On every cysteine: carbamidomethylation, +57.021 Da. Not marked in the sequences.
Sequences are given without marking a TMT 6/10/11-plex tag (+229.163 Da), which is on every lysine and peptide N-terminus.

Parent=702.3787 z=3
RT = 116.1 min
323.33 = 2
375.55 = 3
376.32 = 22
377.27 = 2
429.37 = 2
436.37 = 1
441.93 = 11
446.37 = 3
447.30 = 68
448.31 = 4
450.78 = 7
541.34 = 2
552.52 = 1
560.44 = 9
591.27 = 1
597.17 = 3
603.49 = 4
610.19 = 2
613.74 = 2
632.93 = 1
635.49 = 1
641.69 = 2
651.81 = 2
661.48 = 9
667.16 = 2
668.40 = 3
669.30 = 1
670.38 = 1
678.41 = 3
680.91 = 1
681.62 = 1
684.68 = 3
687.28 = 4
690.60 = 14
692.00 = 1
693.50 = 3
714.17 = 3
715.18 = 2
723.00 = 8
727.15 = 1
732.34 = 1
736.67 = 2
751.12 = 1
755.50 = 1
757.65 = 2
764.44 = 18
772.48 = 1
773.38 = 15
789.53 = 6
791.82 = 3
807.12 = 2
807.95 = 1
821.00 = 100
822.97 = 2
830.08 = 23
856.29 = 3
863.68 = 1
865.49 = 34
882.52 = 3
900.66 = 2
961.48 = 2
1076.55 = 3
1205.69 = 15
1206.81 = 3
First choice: VLSADDMDEPAATLAK (confidence 99%)
Chemical formula: C85[13C]8H155N19[15N]2O31S | Calculated monoisotopic mass: 2104.1128 Da | Share of listed intensity explained: 79% | Bond coverage: 7 of 15 | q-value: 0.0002 | Protein match: U4/U6.U5 tri-snRNP-associated protein 1 (PAPYR_5853, A0ABQ8UGU2) | Order not fixed by the main ion series: V1-D8
Peak labels:
- 376.32: y1+
- 377.27: y1+ M+1
- 441.93: y7-H2O++
- 447.30: y2+
- 448.31: y2+ M+1
- 450.78: y7++
- 560.44: y3+
- 603.49: b9++
- 651.81: b10++
- 661.48: y4+
- 678.41: b11-H2O++
- 723.00: b12++
- 764.44: b13-H2O++
- 773.38: b13++
- 821.00: b14-H2O++
- 830.08: b14++
- 865.49: b15++
- 882.52: y7-H2O+
- 1076.55: b8+
- 1205.69: b9+
- 1206.81: b9+ M+1

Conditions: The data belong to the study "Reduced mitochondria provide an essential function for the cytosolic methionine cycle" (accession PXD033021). In terms of species, the sample is from Paratrimastix pyriformis. Sample conditions: material: cells; tmt channels: differential centrifugation subcellular fractions (LOPIT). Digest: trypsin. Which instrument and fragmentation? Orbitrap Fusion and CID. Fragments were measured at unit resolution, so match them within 0.5 m/z.